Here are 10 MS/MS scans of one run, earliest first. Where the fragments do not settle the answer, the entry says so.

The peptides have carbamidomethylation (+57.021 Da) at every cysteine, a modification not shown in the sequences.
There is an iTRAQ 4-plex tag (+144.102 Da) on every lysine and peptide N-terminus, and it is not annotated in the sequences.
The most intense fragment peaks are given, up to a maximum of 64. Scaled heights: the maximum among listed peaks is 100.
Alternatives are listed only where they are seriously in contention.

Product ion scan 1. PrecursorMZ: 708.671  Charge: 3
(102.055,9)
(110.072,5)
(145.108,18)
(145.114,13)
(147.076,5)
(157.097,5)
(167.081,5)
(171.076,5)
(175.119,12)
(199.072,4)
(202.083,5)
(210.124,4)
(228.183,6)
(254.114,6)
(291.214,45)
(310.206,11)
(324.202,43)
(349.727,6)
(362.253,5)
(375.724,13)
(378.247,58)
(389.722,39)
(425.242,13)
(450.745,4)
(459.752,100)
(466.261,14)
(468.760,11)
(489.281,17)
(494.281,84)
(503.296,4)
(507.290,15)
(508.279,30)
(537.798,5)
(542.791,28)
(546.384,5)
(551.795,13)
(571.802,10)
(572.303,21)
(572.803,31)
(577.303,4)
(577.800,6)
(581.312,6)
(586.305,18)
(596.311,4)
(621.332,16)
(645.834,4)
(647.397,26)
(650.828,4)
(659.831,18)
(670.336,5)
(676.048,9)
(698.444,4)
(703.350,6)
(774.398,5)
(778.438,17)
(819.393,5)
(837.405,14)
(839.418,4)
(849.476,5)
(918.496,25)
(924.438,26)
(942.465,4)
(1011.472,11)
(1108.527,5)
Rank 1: TKEMAS[+79.9663]PSSESNESK - 0.99
Ion assignments: [(459.752, "b6-H3PO4(2+)"), (378.247, "y2"), (291.214, "y1"), (324.202, "b3(2+)"), (389.722, "b4(2+)"), (508.279, "b7-H3PO4(2+)"), (647.397, "b3"), (924.438, "y7"), (918.496, "b6-H3PO4"), (659.831, "b10-H3PO4(2+)"), (145.108, "intact tag"), (778.438, "b4"), (489.281, "y3-H2O"), (621.332, "y4"), (507.290, "y3"), (837.405, "y6"), (551.795, "b8-H3PO4(2+)"), (425.242, "b5(2+)"), (1011.472, "y8"), (102.055, "immonium E"), (703.350, "b11-H3PO4(2+)"), (1108.527, "y9"), (849.476, "b5"), (819.393, "y6-H2O"), (202.083, "int. SN")]

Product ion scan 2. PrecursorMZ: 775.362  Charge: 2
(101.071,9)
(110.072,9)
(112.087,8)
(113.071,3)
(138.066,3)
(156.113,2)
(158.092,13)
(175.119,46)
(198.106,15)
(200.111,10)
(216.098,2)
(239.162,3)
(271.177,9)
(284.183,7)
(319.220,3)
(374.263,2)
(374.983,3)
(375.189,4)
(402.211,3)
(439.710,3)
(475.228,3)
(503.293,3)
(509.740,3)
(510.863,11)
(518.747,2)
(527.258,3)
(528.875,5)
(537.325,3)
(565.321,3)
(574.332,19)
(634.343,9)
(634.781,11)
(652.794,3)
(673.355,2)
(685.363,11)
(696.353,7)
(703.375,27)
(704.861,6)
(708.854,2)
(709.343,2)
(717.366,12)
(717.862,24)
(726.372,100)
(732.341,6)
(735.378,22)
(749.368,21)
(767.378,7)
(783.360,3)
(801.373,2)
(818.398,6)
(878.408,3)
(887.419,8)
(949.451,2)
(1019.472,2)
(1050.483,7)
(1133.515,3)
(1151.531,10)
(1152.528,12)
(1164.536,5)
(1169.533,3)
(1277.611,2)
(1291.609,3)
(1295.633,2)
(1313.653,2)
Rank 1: RTYS[+79.9663]DEASQLR - 0.99
Ion assignments: [(726.372, "parent-H3PO4(2+)"), (175.119, "y1"), (703.375, "y6"), (749.368, "b5-H3PO4"), (574.332, "y5"), (158.092, "y1-NH3"), (1152.528, "y10-H3PO4 M+1"), (685.363, "y6-H2O"), (1151.531, "y10-H3PO4"), (634.343, "b4-H3PO4"), (271.177, "y2-NH3"), (101.071, "immonium Q"), (887.419, "y8-H3PO4"), (112.087, "immonium R-NH3"), (1050.483, "y9-H3PO4"), (818.398, "y7"), (1164.536, "b9-H3PO4"), (375.189, "b5-H3PO4(2+)"), (475.228, "b7-H3PO4(2+)"), (537.325, "a3"), (565.321, "b3"), (439.710, "b6-H3PO4(2+)"), (878.408, "b6-H3PO4"), (503.293, "y4"), (949.451, "b7-H3PO4"), (801.373, "y7-NH3"), (374.263, "a2"), (518.747, "b8-H3PO4(2+)"), (216.098, "int. SQ")]

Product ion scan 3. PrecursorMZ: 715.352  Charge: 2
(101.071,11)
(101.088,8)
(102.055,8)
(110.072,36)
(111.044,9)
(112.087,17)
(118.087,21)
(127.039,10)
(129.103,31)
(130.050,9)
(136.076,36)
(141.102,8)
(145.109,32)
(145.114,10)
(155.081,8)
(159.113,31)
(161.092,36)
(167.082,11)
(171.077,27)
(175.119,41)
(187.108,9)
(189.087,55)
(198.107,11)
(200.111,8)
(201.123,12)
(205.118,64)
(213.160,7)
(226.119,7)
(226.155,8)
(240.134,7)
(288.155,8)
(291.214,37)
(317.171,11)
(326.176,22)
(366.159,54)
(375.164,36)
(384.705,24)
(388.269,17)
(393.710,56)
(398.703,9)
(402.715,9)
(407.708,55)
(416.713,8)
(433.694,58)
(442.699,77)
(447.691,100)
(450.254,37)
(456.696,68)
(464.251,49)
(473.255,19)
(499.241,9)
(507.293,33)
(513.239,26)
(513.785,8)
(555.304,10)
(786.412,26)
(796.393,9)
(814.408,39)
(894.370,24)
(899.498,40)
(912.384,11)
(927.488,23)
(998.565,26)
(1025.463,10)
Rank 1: RHS[+79.9663]GSYLVTSV - 0.55; RHSGS[+79.9663]YLVTSV - 0.40
These differ only in where the modification sits.
Ion assignments (best match): [(447.691, "b6-H2O(2+)"), (456.696, "b6(2+)"), (205.118, "y2"), (407.708, "b6-H3PO4(2+)"), (189.087, "int. TS"), (366.159, "b5-H2O(2+)"), (464.251, "b7-H3PO4(2+)"), (814.408, "b6-H3PO4"), (110.072, "immonium H"), (161.092, "int. TS-CO"), (136.076, "immonium Y"), (375.164, "b5(2+)"), (507.293, "b3-H3PO4"), (145.109, "intact tag"), (171.077, "int. TS-H2O"), (513.239, "b7(2+)"), (894.370, "b6-H2O"), (927.488, "b7-H3PO4"), (326.176, "b5-H3PO4(2+)"), (118.087, "y1"), (112.087, "immonium R-NH3"), (201.123, "int. VT"), (912.384, "b6"), (1025.463, "b7"), (187.108, "y2-H2O"), (513.785, "b8-H3PO4(2+)"), (288.155, "y3-H2O"), (213.160, "int. LV")]

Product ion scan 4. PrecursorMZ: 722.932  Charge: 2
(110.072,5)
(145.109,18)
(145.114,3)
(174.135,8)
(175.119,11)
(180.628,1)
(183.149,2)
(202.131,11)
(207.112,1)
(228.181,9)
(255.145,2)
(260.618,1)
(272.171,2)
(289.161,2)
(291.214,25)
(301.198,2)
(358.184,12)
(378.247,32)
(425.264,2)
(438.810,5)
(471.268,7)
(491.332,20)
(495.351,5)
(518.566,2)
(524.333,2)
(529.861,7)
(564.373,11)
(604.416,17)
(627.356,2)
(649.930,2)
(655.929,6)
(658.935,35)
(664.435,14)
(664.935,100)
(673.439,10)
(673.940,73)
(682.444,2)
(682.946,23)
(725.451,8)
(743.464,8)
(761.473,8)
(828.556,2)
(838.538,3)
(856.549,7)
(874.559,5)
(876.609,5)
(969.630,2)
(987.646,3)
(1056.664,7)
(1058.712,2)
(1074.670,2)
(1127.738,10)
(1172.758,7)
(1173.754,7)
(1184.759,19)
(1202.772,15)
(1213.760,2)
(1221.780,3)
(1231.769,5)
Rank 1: GSS[+79.9663]LKILSK - 0.99
Ion assignments: [(673.940, "parent-H3PO4(2+)"), (378.247, "y2"), (291.214, "y1"), (491.332, "y3"), (145.109, "intact tag"), (604.416, "y4"), (358.184, "b3-H3PO4"), (202.131, "b1"), (174.135, "a1"), (743.464, "b5-H3PO4"), (529.861, "y7-H3PO4(2+)"), (1056.664, "b8-H3PO4"), (856.549, "b6-H3PO4"), (471.268, "b4-H3PO4"), (495.351, "y6(2+)"), (876.609, "y5"), (438.810, "y5(2+)"), (1058.712, "y7-H3PO4"), (969.630, "b7-H3PO4"), (289.161, "b2")]

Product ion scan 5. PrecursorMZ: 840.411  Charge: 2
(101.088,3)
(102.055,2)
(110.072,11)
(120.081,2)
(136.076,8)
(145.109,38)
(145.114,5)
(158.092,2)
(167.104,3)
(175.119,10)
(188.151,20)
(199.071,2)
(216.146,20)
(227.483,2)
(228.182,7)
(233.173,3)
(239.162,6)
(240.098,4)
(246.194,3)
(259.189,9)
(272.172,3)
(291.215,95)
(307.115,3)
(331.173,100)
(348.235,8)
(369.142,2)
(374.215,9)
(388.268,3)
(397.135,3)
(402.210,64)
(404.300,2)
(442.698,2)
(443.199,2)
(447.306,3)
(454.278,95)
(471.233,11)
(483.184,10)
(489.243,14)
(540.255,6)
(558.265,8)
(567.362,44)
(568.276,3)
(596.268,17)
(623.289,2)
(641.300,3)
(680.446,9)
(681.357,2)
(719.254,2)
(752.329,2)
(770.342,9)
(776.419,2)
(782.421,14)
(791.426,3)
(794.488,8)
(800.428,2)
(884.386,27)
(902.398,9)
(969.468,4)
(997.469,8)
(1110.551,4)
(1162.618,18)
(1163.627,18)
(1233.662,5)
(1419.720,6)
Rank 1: ADASS[+79.9663]TENILYK - 0.60; ADASST[+79.9663]ENILYK - 0.35
These differ only in where the modification sits.
Ion assignments (best match): [(331.173, "b2"), (291.215, "y1"), (454.278, "y2"), (402.210, "b3"), (567.362, "y3"), (145.109, "intact tag"), (188.151, "a1"), (216.146, "b1"), (489.243, "b4"), (471.233, "b4-H2O"), (374.215, "a3"), (680.446, "y4"), (902.398, "b8-H3PO4"), (558.265, "b5-H3PO4"), (136.076, "immonium Y"), (794.488, "y5"), (791.426, "parent-H3PO4(2+)"), (102.055, "immonium E")]

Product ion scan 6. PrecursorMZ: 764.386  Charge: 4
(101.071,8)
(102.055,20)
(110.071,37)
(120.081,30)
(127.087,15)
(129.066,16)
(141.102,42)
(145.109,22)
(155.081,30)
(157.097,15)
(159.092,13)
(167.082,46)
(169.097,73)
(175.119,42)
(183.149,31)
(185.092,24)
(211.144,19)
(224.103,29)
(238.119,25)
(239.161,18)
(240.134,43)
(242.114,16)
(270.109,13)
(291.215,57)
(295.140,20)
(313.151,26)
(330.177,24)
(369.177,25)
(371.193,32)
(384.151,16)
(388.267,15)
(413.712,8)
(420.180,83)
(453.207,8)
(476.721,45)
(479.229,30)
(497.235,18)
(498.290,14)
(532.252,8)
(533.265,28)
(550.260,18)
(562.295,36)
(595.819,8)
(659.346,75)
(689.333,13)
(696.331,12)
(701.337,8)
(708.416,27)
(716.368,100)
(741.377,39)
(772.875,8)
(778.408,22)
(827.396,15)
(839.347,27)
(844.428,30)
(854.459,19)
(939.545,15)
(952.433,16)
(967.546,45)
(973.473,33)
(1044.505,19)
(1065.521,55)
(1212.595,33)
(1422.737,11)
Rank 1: RQS[+79.9663]AGDLLPSAGPSAPLPAAEQGPGGTTAR - 0.90
Ion assignments: [(716.368, "y8"), (420.180, "b6(2+)"), (659.346, "y7"), (169.097, "int. AP"), (1065.521, "b8"), (167.082, "int. PS-H2O"), (967.546, "b8-H3PO4"), (476.721, "b7(2+)"), (240.134, "int. PAA"), (175.119, "y1"), (141.102, "int. AP-CO"), (741.377, "b6-H3PO4"), (562.295, "y6"), (1212.595, "y13"), (973.473, "y10"), (371.193, "b6-H3PO4(2+)"), (183.149, "int. LP-CO"), (844.428, "y9"), (155.081, "int. GP"), (224.103, "int. GPS-H2O"), (533.265, "b8(2+)"), (839.347, "b6"), (313.151, "int. PSAG"), (369.177, "int. PAAE"), (330.177, "y7(2+)"), (185.092, "int. PS"), (145.109, "intact tag"), (102.055, "immonium E"), (211.144, "int. LP"), (1044.505, "y11"), (854.459, "b7-H3PO4"), (497.235, "int. PAAEQ"), (242.114, "int. GPS"), (952.433, "b7"), (129.066, "int. AG"), (157.097, "int. PS-CO"), (127.087, "int. GP-CO"), (827.396, "y9-NH3"), (498.290, "b3-H3PO4"), (689.333, "b12(2+)"), (1422.737, "y15"), (101.071, "immonium Q"), (772.875, "b14-NH3(2+)"), (413.712, "y9-H2O(2+)")]

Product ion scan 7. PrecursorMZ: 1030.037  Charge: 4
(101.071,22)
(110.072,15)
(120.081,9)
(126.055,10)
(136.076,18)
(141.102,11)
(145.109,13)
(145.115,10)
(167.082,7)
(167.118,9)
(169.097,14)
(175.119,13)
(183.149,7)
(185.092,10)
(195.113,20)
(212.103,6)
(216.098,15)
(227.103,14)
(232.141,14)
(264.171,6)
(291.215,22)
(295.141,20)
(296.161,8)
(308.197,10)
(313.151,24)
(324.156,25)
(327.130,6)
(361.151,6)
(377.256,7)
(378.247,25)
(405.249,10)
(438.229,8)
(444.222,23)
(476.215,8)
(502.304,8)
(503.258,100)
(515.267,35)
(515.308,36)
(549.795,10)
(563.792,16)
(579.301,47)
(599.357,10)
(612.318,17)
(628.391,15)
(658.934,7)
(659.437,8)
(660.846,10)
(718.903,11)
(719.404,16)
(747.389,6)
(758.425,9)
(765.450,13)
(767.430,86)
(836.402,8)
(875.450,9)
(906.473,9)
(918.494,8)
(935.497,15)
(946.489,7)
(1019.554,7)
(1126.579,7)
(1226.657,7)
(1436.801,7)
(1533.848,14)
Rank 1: RYDPAQAT[+79.9663]PPPPPLPSQYSQPAPPLSSSSLHIHSK - 0.90
Ion assignments: [(767.430, "y13(2+)"), (579.301, "b3"), (515.308, "y3"), (515.267, "b8-H3PO4(2+)"), (378.247, "y2"), (313.151, "int. PSQ"), (291.215, "y1"), (101.071, "immonium Q"), (195.113, "int. PP"), (295.141, "int. PSQ-H2O"), (136.076, "immonium Y"), (612.318, "b10-H3PO4(2+)"), (719.404, "y12(2+) M+1"), (563.792, "b9-H3PO4(2+)"), (110.072, "immonium H"), (216.098, "int. SQ"), (628.391, "y4"), (1533.848, "y13"), (169.097, "int. PA"), (765.450, "y5"), (145.109, "intact tag"), (718.903, "y12(2+)"), (141.102, "int. PA-CO"), (599.357, "int. PPPPPL"), (405.249, "int. PPPL"), (308.197, "int. PPL"), (660.846, "b11-H3PO4(2+)"), (185.092, "int. PS"), (758.425, "y13-H2O(2+)"), (167.118, "int. PP-CO"), (875.450, "b6"), (438.229, "b6(2+)"), (476.215, "int. PSQY"), (918.494, "a7"), (502.304, "int. PPPPL"), (1126.579, "b9-H3PO4"), (1226.657, "y10"), (946.489, "b7"), (1436.801, "y12"), (167.082, "int. PS-H2O"), (747.389, "b5")]

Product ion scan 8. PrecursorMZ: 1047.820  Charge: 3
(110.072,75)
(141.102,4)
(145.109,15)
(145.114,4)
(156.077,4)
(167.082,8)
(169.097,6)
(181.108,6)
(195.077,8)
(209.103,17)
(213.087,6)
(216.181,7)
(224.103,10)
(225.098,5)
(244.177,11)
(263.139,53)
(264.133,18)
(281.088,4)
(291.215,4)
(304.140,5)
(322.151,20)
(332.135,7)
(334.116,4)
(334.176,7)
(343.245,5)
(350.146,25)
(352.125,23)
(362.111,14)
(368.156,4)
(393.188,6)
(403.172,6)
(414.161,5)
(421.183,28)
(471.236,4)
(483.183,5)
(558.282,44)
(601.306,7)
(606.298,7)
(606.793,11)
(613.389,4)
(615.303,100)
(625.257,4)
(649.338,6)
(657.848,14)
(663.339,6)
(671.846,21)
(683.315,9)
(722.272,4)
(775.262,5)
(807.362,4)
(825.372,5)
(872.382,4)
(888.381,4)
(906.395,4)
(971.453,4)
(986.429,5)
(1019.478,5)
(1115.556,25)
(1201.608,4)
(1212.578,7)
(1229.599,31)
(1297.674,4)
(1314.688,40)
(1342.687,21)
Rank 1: VVGGRENGSDNLPPS[+79.9663]PGSGDQTLPDHAPF - 0.40; VVGGRENGSDNLPPSPGSGDQT[+79.9663]LPDHAPF - 0.30; VVGGRENGSDNLPPSPGS[+79.9663]GDQTLPDHAPF - 0.20
These differ only in where the modification sits.
Ion assignments (best match): [(615.303, "b11(2+)"), (110.072, "immonium H"), (263.139, "y2"), (558.282, "b10(2+)"), (1314.688, "a12"), (1229.599, "b11"), (421.183, "int. PDHA"), (1115.556, "b10"), (350.146, "int. PDH"), (671.846, "b12(2+)"), (1342.687, "b12"), (209.103, "int. HA"), (145.109, "intact tag"), (362.111, "int. PPS[+79.9663]"), (244.177, "b1"), (606.793, "b11-NH3(2+)"), (683.315, "y6"), (606.298, "b11-H2O(2+)"), (216.181, "a1"), (334.176, "y3"), (1212.578, "b11-NH3"), (169.097, "int. AP"), (181.108, "int. HA-CO"), (213.087, "int. PD"), (414.161, "int. PGSGD"), (343.245, "b2"), (141.102, "int. AP-CO"), (471.236, "y4"), (613.389, "b5"), (1201.608, "a11")]

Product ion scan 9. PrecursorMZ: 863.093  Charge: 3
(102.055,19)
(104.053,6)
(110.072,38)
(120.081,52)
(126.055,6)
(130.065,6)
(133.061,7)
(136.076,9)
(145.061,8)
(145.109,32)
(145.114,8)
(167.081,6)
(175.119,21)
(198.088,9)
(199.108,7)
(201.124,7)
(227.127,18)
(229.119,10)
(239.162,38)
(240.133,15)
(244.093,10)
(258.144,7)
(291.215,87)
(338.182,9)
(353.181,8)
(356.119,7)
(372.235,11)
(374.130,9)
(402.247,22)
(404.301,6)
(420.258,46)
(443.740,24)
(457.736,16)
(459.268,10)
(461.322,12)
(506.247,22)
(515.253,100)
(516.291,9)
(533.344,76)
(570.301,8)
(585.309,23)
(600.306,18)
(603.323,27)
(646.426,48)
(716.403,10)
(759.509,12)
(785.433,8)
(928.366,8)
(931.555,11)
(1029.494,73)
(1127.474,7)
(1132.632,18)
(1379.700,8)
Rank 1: LNSGSLS[+79.9663]EDLGSAGGSGDIILEK - 0.99
Ion assignments: [(291.215, "y1"), (533.344, "y3"), (1029.494, "b9-H3PO4"), (646.426, "y4"), (420.258, "y2"), (145.109, "intact tag"), (603.323, "b5"), (585.309, "b5-H2O"), (402.247, "y2-H2O"), (102.055, "immonium E"), (1132.632, "y10"), (240.133, "int. GSL-H2O"), (759.509, "y5"), (931.555, "y7"), (372.235, "b2"), (229.119, "int. DL"), (716.403, "b6"), (459.268, "b3"), (516.291, "b4"), (145.061, "int. SG"), (785.433, "b7-H3PO4"), (258.144, "int. GSL"), (1127.474, "b9"), (201.124, "int. SL")]

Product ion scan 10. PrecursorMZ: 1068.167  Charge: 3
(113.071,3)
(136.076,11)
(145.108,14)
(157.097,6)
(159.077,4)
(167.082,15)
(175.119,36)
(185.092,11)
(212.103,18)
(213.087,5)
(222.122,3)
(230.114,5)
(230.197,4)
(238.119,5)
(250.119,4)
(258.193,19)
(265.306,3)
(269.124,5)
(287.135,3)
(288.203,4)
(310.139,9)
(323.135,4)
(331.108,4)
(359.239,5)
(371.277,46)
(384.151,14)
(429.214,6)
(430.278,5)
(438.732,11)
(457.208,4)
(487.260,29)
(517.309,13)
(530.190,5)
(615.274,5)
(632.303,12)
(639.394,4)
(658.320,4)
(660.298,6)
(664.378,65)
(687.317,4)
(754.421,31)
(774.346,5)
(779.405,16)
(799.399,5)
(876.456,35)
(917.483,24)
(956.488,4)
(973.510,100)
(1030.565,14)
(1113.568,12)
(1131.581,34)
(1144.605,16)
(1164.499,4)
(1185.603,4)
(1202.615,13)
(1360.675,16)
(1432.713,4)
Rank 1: LLPNGDYLNM[+15.9949]S[+79.9663]PSEAGTAGTPPDFSAALR - 0.80; LLPNGDYLNM[+15.9949]SPS[+79.9663]EAGTAGTPPDFSAALR - 0.15
These differ only in where the modification sits.
Ion assignments (best match): [(973.510, "y9"), (664.378, "y6"), (371.277, "b2"), (175.119, "y1"), (876.456, "y8"), (1131.581, "y11"), (754.421, "b6"), (487.260, "y9(2+)"), (917.483, "b7"), (258.193, "b1"), (212.103, "int. PN"), (779.405, "y7"), (1360.675, "y14"), (1144.605, "b9"), (167.082, "int. PS-H2O"), (384.151, "int. PNGD"), (145.108, "intact tag"), (1030.565, "b8"), (1202.615, "y12"), (517.309, "y5"), (1113.568, "y11-H2O"), (185.092, "int. PS"), (136.076, "immonium Y"), (438.732, "y8(2+)"), (310.139, "int. PPD"), (157.097, "int. PS-CO"), (660.298, "int. PNGDYL"), (615.274, "int. PPDFSA"), (213.087, "int. PD"), (230.114, "int. AGT"), (430.278, "y4"), (269.124, "int. PNG"), (359.239, "y3"), (956.488, "y9-NH3"), (457.208, "int. PPDF"), (159.077, "int. GT"), (230.197, "a1"), (639.394, "b5"), (288.203, "y2"), (287.135, "int. GTAG")]

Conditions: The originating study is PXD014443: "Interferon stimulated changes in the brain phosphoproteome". Species sampled: Mus musculus. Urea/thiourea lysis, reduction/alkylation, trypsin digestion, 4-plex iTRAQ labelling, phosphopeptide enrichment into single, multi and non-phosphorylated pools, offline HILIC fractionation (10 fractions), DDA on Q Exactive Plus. Recorded for this sample: material: primary astrocytes; extract: singly phosphorylated peptides; fraction: 2. Peptides were generated by digestion with trypsin.